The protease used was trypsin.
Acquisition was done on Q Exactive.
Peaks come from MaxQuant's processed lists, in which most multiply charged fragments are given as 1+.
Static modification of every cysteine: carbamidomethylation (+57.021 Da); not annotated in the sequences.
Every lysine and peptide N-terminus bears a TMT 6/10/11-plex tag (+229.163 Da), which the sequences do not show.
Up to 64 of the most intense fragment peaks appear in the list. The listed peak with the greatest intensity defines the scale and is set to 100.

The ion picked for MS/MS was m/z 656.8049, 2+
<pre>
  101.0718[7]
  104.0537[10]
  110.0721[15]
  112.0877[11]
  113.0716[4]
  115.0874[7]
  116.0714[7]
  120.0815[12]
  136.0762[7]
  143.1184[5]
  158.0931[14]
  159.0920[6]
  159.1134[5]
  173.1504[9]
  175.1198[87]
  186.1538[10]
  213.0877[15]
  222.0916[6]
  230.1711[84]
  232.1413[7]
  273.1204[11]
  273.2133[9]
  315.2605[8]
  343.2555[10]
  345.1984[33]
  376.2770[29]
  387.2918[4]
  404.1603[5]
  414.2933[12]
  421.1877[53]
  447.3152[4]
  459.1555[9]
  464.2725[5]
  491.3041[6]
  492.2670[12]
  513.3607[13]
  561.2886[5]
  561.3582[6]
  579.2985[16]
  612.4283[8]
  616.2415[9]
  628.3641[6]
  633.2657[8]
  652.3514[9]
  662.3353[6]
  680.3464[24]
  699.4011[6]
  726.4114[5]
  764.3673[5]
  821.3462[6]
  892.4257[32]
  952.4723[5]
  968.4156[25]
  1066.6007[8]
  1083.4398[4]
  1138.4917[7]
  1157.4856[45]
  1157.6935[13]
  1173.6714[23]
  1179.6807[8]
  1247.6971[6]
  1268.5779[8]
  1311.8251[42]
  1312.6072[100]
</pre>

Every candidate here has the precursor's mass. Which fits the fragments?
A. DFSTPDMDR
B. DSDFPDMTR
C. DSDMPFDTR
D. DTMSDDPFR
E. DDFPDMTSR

Option A.

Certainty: near certain
Fragment matches: 104.0537 [imm. M]; 112.0877 [imm. R-17]; 120.0815 [imm. F]; 158.0931 [y1-17]; 175.1198 [y1]; 230.1711 [intact tag]; 273.1204 [y2-17]; 345.1984 [b1]; 404.1603 [y3-17]; 421.1877 [y3]; 459.1555 [internal-PDMD]; 464.2725 [a2]; 492.2670 [b2]; 561.2886 [b3-18]; 579.2985 [b3]; 616.2415 [y5-17]; 633.2657 [y5]; 652.3514 [a4]; 662.3353 [b4-18]; 680.3464 [b4]; 821.3462 [y7]; 892.4257 [b6]; 968.4156 [y8]; 1138.4917 [b8]; 1312.6072 [p]